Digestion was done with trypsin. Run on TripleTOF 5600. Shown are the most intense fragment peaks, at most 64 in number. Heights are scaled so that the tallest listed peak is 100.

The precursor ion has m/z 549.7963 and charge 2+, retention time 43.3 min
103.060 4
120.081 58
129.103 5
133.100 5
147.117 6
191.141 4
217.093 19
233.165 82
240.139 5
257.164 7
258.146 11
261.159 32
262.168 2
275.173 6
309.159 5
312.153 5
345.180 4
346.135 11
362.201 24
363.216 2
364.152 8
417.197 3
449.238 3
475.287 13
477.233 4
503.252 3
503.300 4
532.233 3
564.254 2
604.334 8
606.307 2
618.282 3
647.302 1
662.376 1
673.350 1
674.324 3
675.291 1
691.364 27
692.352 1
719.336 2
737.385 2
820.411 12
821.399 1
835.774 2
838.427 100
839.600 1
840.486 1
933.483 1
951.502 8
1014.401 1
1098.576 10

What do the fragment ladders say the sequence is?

Precursor (2+) at m/z 549.7963: neutral mass 1097.578 Da.

Reading the y ions from the C-terminus, with water plus a proton (19.018) as the start:
y2 275.173: +256.155 = maybe K + Q; order not shown
y3 362.201: +87.028 = S
y4 475.287: +113.086 = L/I
y5 604.334: +129.047 = E
y6 691.364: +87.030 = S
y7 838.427: +147.063 = F
y8 951.502: +113.075 = L/I
How far from the last y ion to MH+? 147.08 = F

The b ladder begins at 1.007 (a proton) and is read from the N-terminus:
b2 261.159: +260.152 = maybe F + L/I; order not shown
b? 737.385: +476.226 = residues left unassigned
Remainder from the last b ion to MH+ minus water: 343.19 = residues left unassigned

What the steps support is FLFSELS{256.155}; they leave the rest open. Each L may be isoleucine.

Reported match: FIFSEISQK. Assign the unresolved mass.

256.155 = QK (calculated 256.154)
Total: 1097.576 Da calculated, 1097.578 Da from the precursor.

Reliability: 0.99
Fragment ions: 120.08 = Imm-F, 129.10 = y1-18, 233.17 = a2, 258.15 = y2-17, 261.16 = b2, 275.17 = y2, 345.18 = y3-17, 362.20 = y3, 364.15 = internal-FSE, 417.20 = internal-SEIS, 475.29 = y4, 477.23 = internal-IFSE, 604.33 = y5, 673.35 = y6-18, 674.32 = y6-17, 691.36 = y6, 737.39 = b6, 820.41 = y7-18, 821.40 = y7-17, 838.43 = y7, 951.50 = y8, 1098.58 = prec